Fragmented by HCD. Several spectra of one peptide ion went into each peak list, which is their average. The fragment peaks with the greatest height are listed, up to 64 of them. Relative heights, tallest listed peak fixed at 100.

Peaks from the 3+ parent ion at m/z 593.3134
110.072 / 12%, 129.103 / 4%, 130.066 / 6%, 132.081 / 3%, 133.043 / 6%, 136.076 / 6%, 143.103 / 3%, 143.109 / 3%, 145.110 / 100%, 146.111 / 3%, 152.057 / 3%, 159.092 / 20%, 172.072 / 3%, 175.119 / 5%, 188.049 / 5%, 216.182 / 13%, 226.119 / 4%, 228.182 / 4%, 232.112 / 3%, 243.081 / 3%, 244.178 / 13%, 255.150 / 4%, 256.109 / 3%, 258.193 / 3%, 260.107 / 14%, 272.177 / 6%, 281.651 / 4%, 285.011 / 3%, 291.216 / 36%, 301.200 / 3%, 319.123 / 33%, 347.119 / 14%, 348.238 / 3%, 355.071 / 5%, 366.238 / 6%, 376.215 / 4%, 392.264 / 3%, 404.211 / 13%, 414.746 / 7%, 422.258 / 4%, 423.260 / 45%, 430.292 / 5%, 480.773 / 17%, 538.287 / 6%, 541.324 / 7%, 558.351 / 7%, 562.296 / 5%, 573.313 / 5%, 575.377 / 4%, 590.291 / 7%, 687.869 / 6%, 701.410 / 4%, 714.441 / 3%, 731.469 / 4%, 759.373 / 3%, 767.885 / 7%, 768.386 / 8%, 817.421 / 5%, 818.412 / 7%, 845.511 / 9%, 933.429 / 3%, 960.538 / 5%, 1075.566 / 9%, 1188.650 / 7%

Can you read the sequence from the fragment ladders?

Neutral mass 1776.918 Da (precursor m/z 593.3134, 3+).

For the y series, read from the C-terminus and start from water plus a proton (19.018):
y1 291.216: +272.198 = K(+144.10)
y3 575.377: +284.161 = possibly Q + R (order not shown)
y? 731.469: +156.092 = possibly R, or G + V (order not shown)
y? 845.511: +114.042 = N
y? 960.538: +115.027 = D
y? 1075.566: +115.028 = D
y? 1188.650: +113.084 = L/I
MH+ minus the last y ion: 589.28 = a gap of unknown composition

Reading the b ions from the N-terminus, with a proton (1.007) as the start:
b1 244.178: +243.171 = V with the terminal +144.10
b? 404.211: +160.033 = possibly C + G (order not shown)
b? 590.291: +186.080 = W
b? 933.429: +343.138 = a gap of unknown composition

Sequence with mass gaps: [iTRAQ4plex]-V<160.033>WLDDN<156.092><284.161>K[iTRAQ4plex]. Each L may be isoleucine.

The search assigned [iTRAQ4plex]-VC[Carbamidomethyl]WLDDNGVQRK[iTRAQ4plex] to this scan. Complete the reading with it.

Gap 160.033 -> C[Carbamidomethyl] (160.031)
Gap 156.092 -> GV (156.090)
Gap 284.161 -> QR (284.160)
Total: 1776.918 Da calculated, 1776.918 Da from the precursor.

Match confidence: very strong, 99%
Explained peaks:
145.110: cleaved tag
423.260: y6++
291.216: y1
319.123: C[Carbamidomethyl]W-CO internal
159.092: Imm-W
480.773: y7++
347.119: C[Carbamidomethyl]W internal
404.211: b2
216.182: a1
244.178: b1
1075.566: y8
845.511: y6
768.386: y11++ isotope
767.885: y11++
590.291: b3
1188.650: y9
414.746: y6-NH3++
558.351: y3-NH3
133.043: Imm-C(cam)
538.287: y8++
687.869: y10++
366.238: y5++
960.538: y7
562.296: a3
430.292: y2-NH3
376.215: a2
575.377: y3
731.469: y5
172.072: NG internal
759.373: y11-NH3++
933.429: b6
714.441: y5-NH3
146.111: y1++